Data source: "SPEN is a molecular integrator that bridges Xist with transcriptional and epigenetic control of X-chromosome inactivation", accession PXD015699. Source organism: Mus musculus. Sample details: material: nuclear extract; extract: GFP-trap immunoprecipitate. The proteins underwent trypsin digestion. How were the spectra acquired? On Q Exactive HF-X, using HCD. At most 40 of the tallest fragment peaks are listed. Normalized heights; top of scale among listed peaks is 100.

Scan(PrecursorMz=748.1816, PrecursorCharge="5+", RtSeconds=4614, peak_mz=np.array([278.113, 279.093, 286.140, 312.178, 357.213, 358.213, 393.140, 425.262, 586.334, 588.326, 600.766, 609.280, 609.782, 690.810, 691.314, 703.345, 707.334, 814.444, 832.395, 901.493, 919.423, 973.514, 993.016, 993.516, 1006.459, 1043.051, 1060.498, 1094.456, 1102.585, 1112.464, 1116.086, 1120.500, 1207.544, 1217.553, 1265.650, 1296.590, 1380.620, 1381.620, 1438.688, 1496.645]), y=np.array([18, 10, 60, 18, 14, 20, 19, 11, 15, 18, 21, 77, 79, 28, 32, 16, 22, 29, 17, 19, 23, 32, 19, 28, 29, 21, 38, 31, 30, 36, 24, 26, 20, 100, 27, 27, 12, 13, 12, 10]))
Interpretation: SDLFFHDYSIAPLFVQENYLHVKPVAAGGDMKK
Estimated confidence: tentative
Fragment annotation:
mz,ion
814.444,y22³⁺
973.514,y10
993.016,y18²⁺
993.516,y18²⁺ M+1
1094.456,b9-H2O
1112.464,b9
1116.086,y20²⁺
1207.544,b10-H2O
1296.590,b11
Looks chimeric with: GLDVEDVKFVINYDYPNSSEDYIHR (4+), giving b3 286.140, y2 312.178, y3 425.262, y4 588.326, y6 832.395, y7 919.423, y8 1006.459, b10 1102.585, y9 1120.500, y10 1217.553, y11 1380.620